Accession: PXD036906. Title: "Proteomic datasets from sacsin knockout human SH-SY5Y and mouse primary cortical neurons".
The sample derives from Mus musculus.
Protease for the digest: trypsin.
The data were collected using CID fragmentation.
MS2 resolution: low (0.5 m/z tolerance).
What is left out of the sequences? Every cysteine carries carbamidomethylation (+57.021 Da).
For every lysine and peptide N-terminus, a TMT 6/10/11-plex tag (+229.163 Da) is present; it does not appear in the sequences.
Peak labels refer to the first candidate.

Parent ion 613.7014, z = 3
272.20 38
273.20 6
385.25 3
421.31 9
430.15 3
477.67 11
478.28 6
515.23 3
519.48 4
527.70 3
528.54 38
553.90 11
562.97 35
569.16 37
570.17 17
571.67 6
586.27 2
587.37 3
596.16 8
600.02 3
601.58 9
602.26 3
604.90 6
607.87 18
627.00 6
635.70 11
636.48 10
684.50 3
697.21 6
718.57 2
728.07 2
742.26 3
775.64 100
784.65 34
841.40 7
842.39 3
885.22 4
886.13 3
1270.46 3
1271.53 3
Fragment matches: y(2) at 272.20, y(3) at 385.25, b(7)(2+) at 421.31, b(8)(2+) at 477.67, b(9)(2+) at 528.54, b(10)-H2O(2+) at 562.97, y(5) at 569.16, y(5) isotope at 570.17, b(10)(2+) at 571.67, precursor-H2O(3+) at 607.87, b(11)(2+) at 635.70, b(12)(2+) at 684.50, y(6) at 697.21, b(13)(2+) at 728.07, b(6) at 742.26, b(14)-H2O(2+) at 775.64, b(14)(2+) at 784.65, b(7) at 841.40, b(7) isotope at 842.39, y(8) at 885.22, y(8) isotope at 886.13, b(11) at 1270.46, b(11) isotope at 1271.53
Leading candidate: TGVLAAVLTSQPSIPR
Est. probability: 99%
Formula: C79[13C]4H144N21[15N]O24 | Monoisotopic mass: 1838.0828 Da | Error: -0.3 ppm | Share of listed intensity explained: 82% | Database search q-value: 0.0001 | Source protein: RalBP1-associated Eps domain-containing protein 1 (Reps1, O54916) | Organism: Mus musculus | Precursor neutral mass: 1838.082 Da | Order taken from the database: T1-A6, P15-R16